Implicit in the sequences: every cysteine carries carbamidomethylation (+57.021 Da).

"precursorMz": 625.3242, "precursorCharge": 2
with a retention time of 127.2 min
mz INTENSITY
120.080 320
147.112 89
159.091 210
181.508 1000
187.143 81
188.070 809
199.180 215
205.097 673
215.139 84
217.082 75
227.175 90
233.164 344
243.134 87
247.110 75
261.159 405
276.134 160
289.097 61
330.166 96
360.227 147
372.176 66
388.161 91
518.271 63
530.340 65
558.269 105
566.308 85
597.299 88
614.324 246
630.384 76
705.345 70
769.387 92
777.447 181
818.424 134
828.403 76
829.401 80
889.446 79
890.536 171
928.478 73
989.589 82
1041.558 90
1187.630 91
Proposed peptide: IFVGLCQVGAW, very strong
Mods: only the fixed ones | Formula: C59H88N14O14S | Calculated mass: 1248.6325 Da | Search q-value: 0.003 | Taxon: Homo sapiens | Measured neutral mass: 1248.634 Da | Cleavage: one end was not made by the enzyme
Fragment annotation: {"205.10": "y1", "276.13": "y2", "261.16": "b2", "360.23": "b3", "818.42": "b7", "233.16": "a2", "388.16": "CQV internal", "120.08": "immonium F", "159.09": "immonium W"}

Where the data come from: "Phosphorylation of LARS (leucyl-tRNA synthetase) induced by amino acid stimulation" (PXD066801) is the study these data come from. Organism of origin: Homo sapiens. Enzymatic digestion was performed using trypsin. Measurements were performed with Orbitrap Eclipse as the instrument.